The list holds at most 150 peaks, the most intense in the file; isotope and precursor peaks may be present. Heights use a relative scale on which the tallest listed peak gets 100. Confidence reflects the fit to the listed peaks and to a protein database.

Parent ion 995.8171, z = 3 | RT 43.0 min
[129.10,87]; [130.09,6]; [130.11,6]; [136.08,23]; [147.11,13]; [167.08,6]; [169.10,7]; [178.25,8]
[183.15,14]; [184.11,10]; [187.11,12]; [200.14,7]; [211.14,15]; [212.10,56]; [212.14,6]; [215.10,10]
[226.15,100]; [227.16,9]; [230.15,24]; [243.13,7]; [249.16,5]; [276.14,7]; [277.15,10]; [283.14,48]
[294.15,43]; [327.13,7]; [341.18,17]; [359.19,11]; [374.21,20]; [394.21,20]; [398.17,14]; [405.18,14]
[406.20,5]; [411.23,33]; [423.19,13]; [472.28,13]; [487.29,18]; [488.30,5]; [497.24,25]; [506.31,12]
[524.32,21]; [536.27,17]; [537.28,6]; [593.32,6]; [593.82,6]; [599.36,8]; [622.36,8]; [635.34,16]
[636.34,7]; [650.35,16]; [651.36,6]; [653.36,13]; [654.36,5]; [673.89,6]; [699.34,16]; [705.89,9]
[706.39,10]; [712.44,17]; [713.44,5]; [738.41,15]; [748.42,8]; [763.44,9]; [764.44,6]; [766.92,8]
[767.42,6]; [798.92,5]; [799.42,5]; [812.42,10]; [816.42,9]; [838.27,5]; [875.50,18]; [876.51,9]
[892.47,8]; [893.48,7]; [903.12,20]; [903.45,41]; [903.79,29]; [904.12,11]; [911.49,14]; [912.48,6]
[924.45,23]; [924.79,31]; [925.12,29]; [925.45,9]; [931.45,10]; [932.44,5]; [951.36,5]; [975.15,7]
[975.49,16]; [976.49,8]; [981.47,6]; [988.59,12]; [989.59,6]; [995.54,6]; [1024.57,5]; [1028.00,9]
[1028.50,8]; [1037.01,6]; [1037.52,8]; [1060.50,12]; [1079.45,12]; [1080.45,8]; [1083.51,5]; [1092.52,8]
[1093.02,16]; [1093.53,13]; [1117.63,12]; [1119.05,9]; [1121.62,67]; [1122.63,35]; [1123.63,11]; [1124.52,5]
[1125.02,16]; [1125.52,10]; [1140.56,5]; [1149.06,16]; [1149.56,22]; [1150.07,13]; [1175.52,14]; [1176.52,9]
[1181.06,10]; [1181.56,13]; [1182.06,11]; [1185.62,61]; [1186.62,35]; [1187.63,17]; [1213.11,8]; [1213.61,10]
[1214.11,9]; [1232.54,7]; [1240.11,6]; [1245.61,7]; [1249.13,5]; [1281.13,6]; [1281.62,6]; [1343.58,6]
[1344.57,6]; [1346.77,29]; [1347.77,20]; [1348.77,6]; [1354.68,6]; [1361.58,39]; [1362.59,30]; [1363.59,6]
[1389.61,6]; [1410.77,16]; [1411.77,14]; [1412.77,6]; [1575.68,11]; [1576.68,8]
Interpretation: VDPNAKIEYDEDGEPKPIYLYLEM[Oxidation]K
Conf.: firm
Other possibilities: none in contention
Modified residues: oxidation on M24 | Formula: C135H205N29O45S | Calculated mass: 2984.4365 Da | Mass error: -2.4 ppm | Bond coverage: 14 of 24 | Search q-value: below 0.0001 | Measured neutral mass: 2984.429 Da
Matched peaks:
129.10	y1-H2O
130.09	y1-NH3
130.11	y1-H2O isotope
136.08	imm Y
147.11	y1
187.11	a2
215.10	b2
230.15	y2-CH4SO
276.14	y2-H2O
283.14	int(PNA)
294.15	y2
327.13	int(DPN)
359.19	y3-CH4SO
374.21	int(PIY)
398.17	int(DPNA)
405.18	y3-H2O
406.20	int(IEY)
411.23	int(PNAK)
423.19	y3
472.28	y4-CH4SO
487.29	int(PIYL)
488.30	int(PIYL) isotope
497.24	b5
524.32	int(PNAKI)
536.27	y4
537.28	y4 isotope
593.32	y9^2
593.82	y9^2 isotope
599.36	int(PKPIY)
635.34	y5-CH4SO
636.34	y5-CH4SO isotope
650.35	int(PIYLY)
651.36	int(PIYLY) isotope
653.36	int(PNAKIE)
654.36	int(PNAKIE) isotope
673.89	y11-CH4SO^2
699.34	y5
705.89	y11^2
706.39	y11^2 isotope
712.44	int(PKPIYL)
713.44	int(PKPIYL) isotope
738.41	b7
748.42	y6-CH4SO
763.44	int(PIYLYL)
764.44	int(PIYLYL) isotope
766.92	y13-CH4SO^2
767.42	y13-CH4SO^2 isotope
798.92	y13^2
799.42	y13^2 isotope
812.42	y6
911.49	y7-CH4SO
912.48	y7-CH4SO isotope
924.45	y23^3
924.79	y23^3 isotope
925.12	y23^3 2nd isotope
925.45	y23^3 3rd isotope
975.49	y7
976.49	y7 isotope
1024.57	y8-CH4SO
1092.52	y18-CH4SO^2
1093.02	y18-CH4SO^2 isotope
1093.53	y18-CH4SO^2 2nd isotope
1121.62	y9-CH4SO
1122.63	y9-CH4SO isotope
1123.63	y9-CH4SO 2nd isotope
1124.52	y18^2
1149.06	y19-CH4SO^2
1149.56	y19-CH4SO^2 isotope
1150.07	y19-CH4SO^2 2nd isotope
1181.06	y19^2
1181.56	y19^2 isotope
1182.06	y19^2 2nd isotope
1185.62	y9
1186.62	y9 isotope
1187.63	y9 2nd isotope
1346.77	y11-CH4SO
1347.77	y11-CH4SO isotope
1348.77	y11-CH4SO 2nd isotope
1389.61	b12
1410.77	y11
1411.77	y11 isotope
1412.77	y11 2nd isotope
1575.68	b14
1576.68	b14 isotope

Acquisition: Organism of origin: Prevotella intermedia ATCC 25611 = DSM 20706. The sample: strain: ATCC 25611. Proteins were proteolysed with trypsin. Instrument | Orbitrap Fusion Lumos.